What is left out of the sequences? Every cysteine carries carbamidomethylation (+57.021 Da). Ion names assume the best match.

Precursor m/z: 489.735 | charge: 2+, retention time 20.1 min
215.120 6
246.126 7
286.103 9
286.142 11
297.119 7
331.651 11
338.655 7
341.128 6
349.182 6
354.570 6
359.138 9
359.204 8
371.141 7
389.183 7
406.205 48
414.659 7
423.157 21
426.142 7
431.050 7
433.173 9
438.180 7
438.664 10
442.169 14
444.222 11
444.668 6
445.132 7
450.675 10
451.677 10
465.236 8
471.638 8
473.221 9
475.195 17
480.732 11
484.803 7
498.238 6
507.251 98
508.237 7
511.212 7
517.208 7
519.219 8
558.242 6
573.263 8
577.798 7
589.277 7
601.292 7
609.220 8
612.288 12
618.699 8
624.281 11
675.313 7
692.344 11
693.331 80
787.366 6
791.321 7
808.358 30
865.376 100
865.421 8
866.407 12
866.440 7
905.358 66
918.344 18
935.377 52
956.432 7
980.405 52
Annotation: b3 at 286.142 | y6-NH3++ at 338.655 | y3 at 349.182 | y4 at 406.205 | parent-H2O++ at 480.732 | y5 at 507.251 | b5 at 573.263 | y6-H2O at 675.313 | y6 at 693.331 | y7 at 808.358 | y8 at 865.376
Ranked matches:
* LGDWTGSSR (0.99)
PTMs: none
Calculated mass: 977.4567 Da
Share of listed intensity explained: 40%
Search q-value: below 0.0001
Protein: Stalk cross-band protein StpB (stpB, A0A0H3CAY8)
Observed mass: 977.455 Da
Residues whose order the peaks leave open: S7-R9

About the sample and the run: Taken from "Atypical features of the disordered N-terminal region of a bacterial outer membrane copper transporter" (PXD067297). The sample was sourced from Caulobacter vibrioides NA1000. Sample details: strain: NA1000; medium: PYE. Peptides were produced with trypsin as the protease. Acquired on timsTOF Pro.